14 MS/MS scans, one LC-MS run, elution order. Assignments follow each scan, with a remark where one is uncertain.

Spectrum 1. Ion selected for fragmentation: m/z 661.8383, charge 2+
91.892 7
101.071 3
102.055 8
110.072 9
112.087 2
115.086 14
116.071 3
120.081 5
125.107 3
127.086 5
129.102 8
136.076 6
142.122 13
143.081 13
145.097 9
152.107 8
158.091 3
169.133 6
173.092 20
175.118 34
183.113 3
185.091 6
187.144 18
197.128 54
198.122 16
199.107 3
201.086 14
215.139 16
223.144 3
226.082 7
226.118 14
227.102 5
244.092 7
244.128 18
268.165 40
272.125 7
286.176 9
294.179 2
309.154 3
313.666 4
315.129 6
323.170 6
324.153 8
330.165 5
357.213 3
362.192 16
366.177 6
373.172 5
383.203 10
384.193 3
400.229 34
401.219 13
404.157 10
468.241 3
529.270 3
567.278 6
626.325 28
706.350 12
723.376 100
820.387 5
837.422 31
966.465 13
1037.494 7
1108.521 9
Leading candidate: LTAAENPPQ[+0.9840]PQR
Match confidence: likely, 80%
Lower-ranked matches: LTAAENPPQPQ[+0.9840]R (unlikely, 20%)
Positional isomers that this scan does not fully resolve.
Peak labels (top candidate):
175.118  y1 +R
400.229  y3 +PQ
529.270  y4 +Q[+0.9840]
626.325  y5 +P
723.376  y6 +P
362.192  y6^2+
837.422  y7 +N
966.465  y8 +E
1037.494  y9 +A
1108.521  y10 +A
215.139  b2 +LT
286.176  b3 +A
357.213  b4 +A
158.091  y1-NH3
383.203  y3-NH3
706.350  y6-NH3
820.387  y7-NH3
197.128  b2-H2O
268.165  b3-H2O
468.241  b5-H2O
187.144  a2
115.086  int AA-CO
143.081  int AA
145.097  int TA-CO
173.092  int TA
198.122  int PQ-CO
199.107  int PQ[+0.9840]-CO
201.086  int AE
226.082  int EN-H2O
226.118  int PQ
227.102  int PQ[+0.9840]
244.092  int EN
244.128  int TAA
272.125  int AAE
309.154  int NPP
315.129  int AEN
324.153  int PPQ[+0.9840]
373.172  int TAAE
101.071  Imm-Q
102.055  Imm-E
112.087  Imm-R-NH3

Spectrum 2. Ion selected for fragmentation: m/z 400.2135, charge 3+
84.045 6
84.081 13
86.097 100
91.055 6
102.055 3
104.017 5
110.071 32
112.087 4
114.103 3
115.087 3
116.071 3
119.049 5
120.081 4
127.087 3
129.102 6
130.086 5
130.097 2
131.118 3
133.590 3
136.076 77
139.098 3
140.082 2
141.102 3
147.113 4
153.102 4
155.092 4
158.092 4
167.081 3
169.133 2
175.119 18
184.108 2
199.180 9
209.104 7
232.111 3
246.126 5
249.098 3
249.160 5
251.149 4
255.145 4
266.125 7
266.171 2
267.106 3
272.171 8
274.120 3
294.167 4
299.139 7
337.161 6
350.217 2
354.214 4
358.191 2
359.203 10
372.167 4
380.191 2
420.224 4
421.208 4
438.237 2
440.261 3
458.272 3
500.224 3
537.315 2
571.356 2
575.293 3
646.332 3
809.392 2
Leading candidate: LLYYAHQYK
Match confidence: probable, 85%
Lower-ranked matches: other (unlikely, 15%)
Mods: none | Molecular formula: C59H83N13O14 | Bond coverage: 5 of 8
Peak labels:
147.113  y1 +K
438.237  y3 +QY
575.293  y4 +H
646.332  y5 +A
809.392  y6 +Y
129.102  y1-H2O
130.086  y1-NH3
420.224  y3-H2O
421.208  y3-NH3
199.180  a2
209.104  int AH
266.125  int HQ
337.161  int AHQ
372.167  int YAH
500.224  int YAHQ
84.045  Imm-Q-NH3
84.081  Imm-K-NH3
86.097  Imm-L/I
110.071  Imm-H
136.076  Imm-Y

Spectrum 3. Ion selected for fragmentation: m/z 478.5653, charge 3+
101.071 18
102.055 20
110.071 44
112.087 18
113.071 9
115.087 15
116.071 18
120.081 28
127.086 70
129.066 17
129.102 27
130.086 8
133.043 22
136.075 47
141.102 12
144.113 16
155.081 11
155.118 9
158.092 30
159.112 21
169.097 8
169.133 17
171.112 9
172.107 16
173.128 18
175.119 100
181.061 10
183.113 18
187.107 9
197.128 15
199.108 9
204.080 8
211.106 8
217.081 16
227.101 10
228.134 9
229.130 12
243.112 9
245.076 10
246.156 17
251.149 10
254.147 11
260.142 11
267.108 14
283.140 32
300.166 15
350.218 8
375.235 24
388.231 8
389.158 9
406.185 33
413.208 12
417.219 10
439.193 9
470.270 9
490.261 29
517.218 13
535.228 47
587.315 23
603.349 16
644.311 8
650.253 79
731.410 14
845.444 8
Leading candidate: [+43.0058]-KQLGAGSVDEC[+57.0215]AR
Match confidence: possible, 55%
Lower-ranked matches: K[+43.0058]QLGAGSVDEC[+57.0215]AR (unlikely, 30%)
Positional isomers that this scan does not fully resolve.
Peak labels (top candidate):
175.119  y1 +R
246.156  y2 +A
406.185  y3 +C[+57.0215]
535.228  y4 +E
650.253  y5 +D
172.107  b1 +[+43.0058]-K
300.166  b2 +Q
470.270  b4 +LG
158.092  y1-NH3
229.130  y2-NH3
389.158  y3-NH3
517.218  y4-H2O
283.140  b2-NH3
144.113  a1
101.071  Imm-Q
102.055  Imm-E
112.087  Imm-R-NH3
133.043  Imm-C(cam)

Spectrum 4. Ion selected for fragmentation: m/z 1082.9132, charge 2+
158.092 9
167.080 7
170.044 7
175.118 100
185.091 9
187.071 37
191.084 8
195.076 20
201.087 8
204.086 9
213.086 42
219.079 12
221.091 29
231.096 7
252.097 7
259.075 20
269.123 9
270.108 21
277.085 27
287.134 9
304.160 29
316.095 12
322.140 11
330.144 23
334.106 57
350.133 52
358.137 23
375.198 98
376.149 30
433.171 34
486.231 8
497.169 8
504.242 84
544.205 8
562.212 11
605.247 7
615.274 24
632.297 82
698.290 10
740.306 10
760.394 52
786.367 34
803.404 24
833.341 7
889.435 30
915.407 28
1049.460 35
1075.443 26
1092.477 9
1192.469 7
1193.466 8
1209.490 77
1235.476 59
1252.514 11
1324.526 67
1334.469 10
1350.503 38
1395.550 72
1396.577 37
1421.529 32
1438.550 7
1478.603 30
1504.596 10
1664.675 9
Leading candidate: no confident match

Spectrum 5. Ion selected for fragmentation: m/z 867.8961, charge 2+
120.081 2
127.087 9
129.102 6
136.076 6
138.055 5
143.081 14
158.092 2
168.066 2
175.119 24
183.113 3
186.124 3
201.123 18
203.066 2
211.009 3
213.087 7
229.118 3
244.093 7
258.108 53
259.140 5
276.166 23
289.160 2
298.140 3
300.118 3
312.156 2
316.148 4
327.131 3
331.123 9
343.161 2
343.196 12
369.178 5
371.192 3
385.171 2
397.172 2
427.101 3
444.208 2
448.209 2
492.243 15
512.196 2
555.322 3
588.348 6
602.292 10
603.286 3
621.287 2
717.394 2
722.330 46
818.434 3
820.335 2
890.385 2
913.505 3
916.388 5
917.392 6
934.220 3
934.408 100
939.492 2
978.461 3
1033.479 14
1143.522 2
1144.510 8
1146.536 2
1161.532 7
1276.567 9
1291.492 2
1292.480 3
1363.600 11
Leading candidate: AADLSDQVPDTESETR selected as M+1
Match confidence: confident, 99%
Mods: none | Molecular formula: C69H112N20O32 | Bond coverage: 12 of 15
Peak labels:
175.119  y1 +R
276.166  y2 +T
492.243  y4 +SE
621.287  y5 +E
722.330  y6 +T
934.408  y8 +PD
1033.479  y9 +V
1161.532  y10 +Q
1276.567  y11 +D
1363.600  y12 +S
143.081  b2 +AA
258.108  b3 +D
371.192  b4 +L
158.092  y1-NH3
259.140  y2-NH3
820.335  y7-NH3
917.392  y8-NH3
1143.522  y10-H2O
1144.510  y10-NH3
343.196  a4
183.113  int LS-H2O
201.123  int LS
203.066  int SD
213.087  int PD
229.118  int DL
244.093  int DQ
298.140  int DLS-H2O
312.156  int VPD
316.148  int DLS
331.123  int SDQ
343.161  int DQV
444.208  int LSDQ

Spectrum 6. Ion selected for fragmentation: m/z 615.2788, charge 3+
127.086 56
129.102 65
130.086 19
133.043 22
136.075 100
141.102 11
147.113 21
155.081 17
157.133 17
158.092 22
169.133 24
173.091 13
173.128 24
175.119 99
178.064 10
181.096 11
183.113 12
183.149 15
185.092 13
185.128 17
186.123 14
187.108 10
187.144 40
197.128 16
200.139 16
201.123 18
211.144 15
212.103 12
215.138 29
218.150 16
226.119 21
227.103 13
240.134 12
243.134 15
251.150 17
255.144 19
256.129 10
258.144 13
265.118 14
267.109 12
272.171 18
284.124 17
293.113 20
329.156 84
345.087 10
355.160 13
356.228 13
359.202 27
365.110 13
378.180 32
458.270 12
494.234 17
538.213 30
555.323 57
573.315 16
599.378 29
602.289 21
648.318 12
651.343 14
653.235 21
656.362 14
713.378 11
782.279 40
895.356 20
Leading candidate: IAK[+43.0058]EYEATLEDC[+57.0215]C[+57.0215]AK
Match confidence: probable, 90%
Mods: carbamylation on K3, carbamidomethylation on C12 and carbamidomethylation on C13 | Molecular formula: C76H122N20O29S2 | Bond coverage: 9 of 14
Peak labels:
147.113  y1 +K
218.150  y2 +A
378.180  y3 +C[+57.0215]
538.213  y4 +C[+57.0215]
653.235  y5 +D
782.279  y6 +E
895.356  y7 +L
185.128  b2 +IA
356.228  b3 +K[+43.0058]
129.102  y1-H2O
130.086  y1-NH3
200.139  y2-H2O
201.123  y2-NH3
157.133  a2
133.043  Imm-C(cam)
136.075  Imm-Y

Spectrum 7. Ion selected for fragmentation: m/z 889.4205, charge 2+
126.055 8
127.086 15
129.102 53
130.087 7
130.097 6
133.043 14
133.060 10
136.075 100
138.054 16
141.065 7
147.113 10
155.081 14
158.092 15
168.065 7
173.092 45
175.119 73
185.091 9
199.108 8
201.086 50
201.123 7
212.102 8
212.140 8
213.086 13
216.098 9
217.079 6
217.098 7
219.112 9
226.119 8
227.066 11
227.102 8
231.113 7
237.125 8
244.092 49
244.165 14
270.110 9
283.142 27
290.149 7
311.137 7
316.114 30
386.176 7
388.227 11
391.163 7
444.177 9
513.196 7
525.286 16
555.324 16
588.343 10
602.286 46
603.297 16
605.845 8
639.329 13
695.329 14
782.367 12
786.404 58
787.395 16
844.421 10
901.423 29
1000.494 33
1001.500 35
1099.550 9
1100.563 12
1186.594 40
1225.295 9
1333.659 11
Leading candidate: AEDQFSVVDFNHNVR selected as M+1
Match confidence: confident, 99%
Mods: none | Molecular formula: C77H113N23O26 | Bond coverage: 12 of 14
Peak labels:
175.119  y1 +R
388.227  y3 +NV
525.286  y4 +H
639.329  y5 +N
786.404  y6 +F
901.423  y7 +D
1000.494  y8 +V
1099.550  y9 +V
1186.594  y10 +S
1333.659  y11 +F
201.086  b2 +AE
316.114  b3 +D
444.177  b4 +Q
158.092  y1-NH3
173.092  a2
1001.500  y8 iso1
1100.563  y9 iso1

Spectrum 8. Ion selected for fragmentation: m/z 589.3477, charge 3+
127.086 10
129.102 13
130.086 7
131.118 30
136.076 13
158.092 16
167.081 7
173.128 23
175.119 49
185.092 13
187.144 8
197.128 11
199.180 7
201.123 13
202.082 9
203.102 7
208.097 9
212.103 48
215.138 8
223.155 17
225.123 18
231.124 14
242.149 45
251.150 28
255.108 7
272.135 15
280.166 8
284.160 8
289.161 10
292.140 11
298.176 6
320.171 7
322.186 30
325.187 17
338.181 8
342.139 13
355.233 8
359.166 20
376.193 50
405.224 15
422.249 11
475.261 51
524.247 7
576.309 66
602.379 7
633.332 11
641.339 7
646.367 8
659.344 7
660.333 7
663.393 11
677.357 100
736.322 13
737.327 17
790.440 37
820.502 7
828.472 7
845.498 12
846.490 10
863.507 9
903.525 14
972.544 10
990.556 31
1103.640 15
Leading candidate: LQLK[+43.0058]HLSLLTTVSNR
Match confidence: probable, 90%
Mods: carbamylation on K4 | Molecular formula: C77H136N24O23 | Bond coverage: 12 of 14
Peak labels:
175.119  y1 +R
289.161  y2 +N
376.193  y3 +S
475.261  y4 +V
576.309  y5 +T
677.357  y6 +T
790.440  y7 +L
903.525  y8 +L
990.556  y9 +S
1103.640  y10 +L
242.149  b2 +LQ
355.233  b3 +L
663.393  b5 +K[+43.0058]H
863.507  b7 +LS
158.092  y1-NH3
272.135  y2-NH3
359.166  y3-NH3
659.344  y6-H2O
660.333  y6-NH3
972.544  y9-H2O
225.123  b2-NH3
646.367  b5-NH3
845.498  b7-H2O
173.128  int LS-CO
185.092  int TT-H2O
187.144  int LT-CO
197.128  int LT-H2O
201.123  int LS
202.082  int SN
203.102  int TT
215.138  int LT
223.155  int HL-CO
251.150  int HL
320.171  int HLS-H2O
338.181  int HLS
422.249  int LK[+43.0058]H

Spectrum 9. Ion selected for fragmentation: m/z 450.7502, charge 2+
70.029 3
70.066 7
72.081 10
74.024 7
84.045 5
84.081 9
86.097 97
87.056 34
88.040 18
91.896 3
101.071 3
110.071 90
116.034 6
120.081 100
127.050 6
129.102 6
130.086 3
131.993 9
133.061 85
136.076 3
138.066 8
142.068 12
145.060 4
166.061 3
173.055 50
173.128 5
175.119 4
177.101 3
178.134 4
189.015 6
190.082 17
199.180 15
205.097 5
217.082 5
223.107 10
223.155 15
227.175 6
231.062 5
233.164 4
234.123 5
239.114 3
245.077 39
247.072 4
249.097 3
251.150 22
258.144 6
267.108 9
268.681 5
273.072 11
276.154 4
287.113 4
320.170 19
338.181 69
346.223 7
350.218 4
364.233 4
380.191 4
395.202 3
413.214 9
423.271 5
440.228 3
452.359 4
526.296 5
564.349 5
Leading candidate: SLHILFGN
Match confidence: probable, 90%
Mods: none | Molecular formula: C42H65N11O11 | Bond coverage: 4 of 7
Peak labels:
133.061  y1 +N
190.082  y2 +G
338.181  b3 +SLH
564.349  b5 +IL
116.034  y1-NH3
173.055  y2-NH3
320.170  b3-H2O
173.128  a2
177.101  int FG-CO
199.180  int IL-CO
205.097  int FG
223.155  int LH-CO
227.175  int IL
251.150  int LH
364.233  int LHI
86.097  Imm-L/I
87.056  Imm-N
110.071  Imm-H
120.081  Imm-F

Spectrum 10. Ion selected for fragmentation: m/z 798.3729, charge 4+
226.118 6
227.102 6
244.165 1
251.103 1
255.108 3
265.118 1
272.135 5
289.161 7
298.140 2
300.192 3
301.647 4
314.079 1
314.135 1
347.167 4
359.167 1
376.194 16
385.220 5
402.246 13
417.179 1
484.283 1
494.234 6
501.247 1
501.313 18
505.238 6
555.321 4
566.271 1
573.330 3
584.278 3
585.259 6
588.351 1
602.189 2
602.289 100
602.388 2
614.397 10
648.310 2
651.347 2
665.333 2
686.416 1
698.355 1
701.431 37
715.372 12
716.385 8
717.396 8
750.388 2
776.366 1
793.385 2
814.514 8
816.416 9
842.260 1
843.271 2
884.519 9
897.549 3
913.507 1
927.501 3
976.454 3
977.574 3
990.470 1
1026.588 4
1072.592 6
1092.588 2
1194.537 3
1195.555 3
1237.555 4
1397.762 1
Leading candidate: VGTKC[+57.0215]C[+57.0215]TLPESN[+0.9840]RM[+15.9949]SC[+57.0215]AEDYLSLVLNR
Match confidence: possible, 60%
Lower-ranked matches: VGTKC[+57.0215]C[+57.0215]TLPESNRM[+15.9949]SC[+57.0215]AEDYLSLVLNR selected as M+1 (unlikely, 30%)
The 1 Da shift has two readings: isotope or deamidation.
Peak labels (top candidate):
289.161  y2 +NR
402.246  y3 +L
501.313  y4 +V
614.397  y5 +L
701.431  y6 +S
814.514  y7 +L
977.574  y8 +Y
272.135  y2-NH3
385.220  y3-NH3
484.283  y4-NH3
300.192  int SLV
314.135  int PES
359.167  int SN[+0.9840]R
585.259  int PESN[+0.9840]R

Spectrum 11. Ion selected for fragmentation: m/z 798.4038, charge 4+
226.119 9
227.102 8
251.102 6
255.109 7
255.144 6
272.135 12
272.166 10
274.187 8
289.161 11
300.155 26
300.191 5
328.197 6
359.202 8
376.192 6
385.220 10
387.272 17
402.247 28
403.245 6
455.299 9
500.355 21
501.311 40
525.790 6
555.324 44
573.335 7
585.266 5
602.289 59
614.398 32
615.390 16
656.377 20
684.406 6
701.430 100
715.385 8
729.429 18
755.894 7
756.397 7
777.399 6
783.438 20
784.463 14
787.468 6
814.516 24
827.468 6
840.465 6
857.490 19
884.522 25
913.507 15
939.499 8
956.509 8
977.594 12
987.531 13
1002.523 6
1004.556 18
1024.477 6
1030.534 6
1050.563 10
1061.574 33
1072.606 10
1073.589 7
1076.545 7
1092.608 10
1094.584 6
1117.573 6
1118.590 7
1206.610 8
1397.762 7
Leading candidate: MSC[+57.0215]AEDYLSLVLN[+0.9840]RLC[+57.0215]VLHEKTPVSPR selected as M+2
Match confidence: probable, 85%
Lower-ranked matches: other (unlikely, 15%)
Mods: carbamidomethylation on C3, deamidation on N13 and carbamidomethylation on C16 | Molecular formula: C137H226N38O43S3 | Bond coverage: 7 of 26
Peak labels:
272.166  y2 +PR
359.202  y3 +S
555.324  y5 +PV
656.377  y6 +T
784.463  y7 +K
913.507  y8 +E
1050.563  y9 +H
525.790  y9^2+
255.144  y2-NH3

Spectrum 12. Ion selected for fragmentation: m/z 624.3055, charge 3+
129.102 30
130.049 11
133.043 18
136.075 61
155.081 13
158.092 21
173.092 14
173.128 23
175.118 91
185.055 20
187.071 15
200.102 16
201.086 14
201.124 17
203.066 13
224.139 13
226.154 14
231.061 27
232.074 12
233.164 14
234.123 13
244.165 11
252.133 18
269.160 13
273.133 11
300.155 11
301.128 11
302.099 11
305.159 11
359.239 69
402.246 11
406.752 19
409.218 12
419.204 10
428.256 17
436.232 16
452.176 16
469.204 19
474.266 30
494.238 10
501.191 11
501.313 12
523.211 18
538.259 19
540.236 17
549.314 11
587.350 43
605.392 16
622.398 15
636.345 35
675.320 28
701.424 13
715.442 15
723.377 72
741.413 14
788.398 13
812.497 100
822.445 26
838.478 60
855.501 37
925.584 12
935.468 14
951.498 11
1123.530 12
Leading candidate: DDAQALYAAEVSSINFR selected as M+1
Match confidence: confident, 99%
Mods: none | Molecular formula: C81H124N22O29 | Bond coverage: 9 of 16
Peak labels:
175.118  y1 +R
436.232  y3 +NF
549.314  y4 +I
636.345  y5 +S
723.377  y6 +S
822.445  y7 +V
231.061  b2 +DD
302.099  b3 +A
501.191  b5 +QA
158.092  y1-NH3
305.159  y2-NH3
419.204  y3-NH3
203.066  a2
300.155  int AEV
136.075  Imm-Y

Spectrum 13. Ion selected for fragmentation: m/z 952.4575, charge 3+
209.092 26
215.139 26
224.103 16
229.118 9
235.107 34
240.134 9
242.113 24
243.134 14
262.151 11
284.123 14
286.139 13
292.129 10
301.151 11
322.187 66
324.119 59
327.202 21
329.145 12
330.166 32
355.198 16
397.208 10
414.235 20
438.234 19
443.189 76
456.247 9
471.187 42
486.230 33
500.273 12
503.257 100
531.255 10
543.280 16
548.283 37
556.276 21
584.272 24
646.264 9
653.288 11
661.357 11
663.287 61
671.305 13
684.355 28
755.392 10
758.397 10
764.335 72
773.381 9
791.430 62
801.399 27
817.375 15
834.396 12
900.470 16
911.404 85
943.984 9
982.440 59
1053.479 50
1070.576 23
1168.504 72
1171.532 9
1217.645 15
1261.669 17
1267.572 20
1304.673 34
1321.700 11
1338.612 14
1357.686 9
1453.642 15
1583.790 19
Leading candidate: LEK[+43.0058]EFGSPSGITLDAVDAAFTC[+57.0215]PGSSR
Match confidence: likely, 80%
Lower-ranked matches: [+43.0058]-LEKEFGSPSGITLDAVDAAFTC[+57.0215]PGSSR (unlikely, 10%)
Positional isomers that this scan does not fully resolve.
Peak labels (top candidate):
262.151  y2 +SR
503.257  y5 +PGS
663.287  y6 +C[+57.0215]
764.335  y7 +T
911.404  y8 +F
982.440  y9 +A
1053.479  y10 +A
1168.504  y11 +D
1267.572  y12 +V
1338.612  y13 +A
1453.642  y14 +D
243.134  b2 +LE
414.235  b3 +K[+43.0058]
543.280  b4 +E
834.396  b7 +FGS
486.230  y5-NH3
646.264  y6-NH3
397.208  b3-NH3
817.375  b7-NH3
215.139  a2
224.103  int GSP-H2O
229.118  int LD
242.113  int GSP
286.139  int DAV
292.129  int FGS
301.151  int EK[+43.0058]
329.145  int GSPS
330.166  int TLD
355.198  int PSGI
456.247  int PSGIT

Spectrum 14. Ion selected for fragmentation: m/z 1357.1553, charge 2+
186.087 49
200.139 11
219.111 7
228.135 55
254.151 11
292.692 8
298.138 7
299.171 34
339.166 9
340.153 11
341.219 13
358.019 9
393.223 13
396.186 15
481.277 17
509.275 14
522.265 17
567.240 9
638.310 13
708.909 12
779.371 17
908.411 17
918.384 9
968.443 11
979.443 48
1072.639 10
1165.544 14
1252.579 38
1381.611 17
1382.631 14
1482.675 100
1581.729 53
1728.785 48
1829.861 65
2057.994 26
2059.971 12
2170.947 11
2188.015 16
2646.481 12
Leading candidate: GQLNLEDITFVTESSVAEQEEAFR selected as M+1
Match confidence: confident, 98%
Mods: none | Molecular formula: C117H182N30O44 | Bond coverage: 15 of 23
Peak labels:
393.223  y3 +AFR
522.265  y4 +E
779.371  y6 +QE
908.411  y7 +E
979.443  y8 +A
1165.544  y10 +SV
1252.579  y11 +S
1381.611  y12 +E
1482.675  y13 +T
1581.729  y14 +V
1728.785  y15 +F
1829.861  y16 +T
2057.994  y18 +DI
186.087  b2 +GQ
299.171  b3 +L
396.186  b4-NH3
509.275  b5-NH3
638.310  b6-NH3
200.139  int LN-CO
219.111  int AF
228.135  int LN
341.219  int LNL

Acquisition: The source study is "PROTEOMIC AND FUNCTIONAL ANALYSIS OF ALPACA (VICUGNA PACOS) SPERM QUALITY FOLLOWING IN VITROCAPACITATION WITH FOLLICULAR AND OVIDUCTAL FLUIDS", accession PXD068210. In terms of species, the sample is from Vicugna pacos. Conditions of this sample: material: follicular fluid; time: preovulatory (7-9 mm follicles). Enzyme used for proteolysis: trypsin. The instrument was Q Exactive, and the fragmentation method was HCD.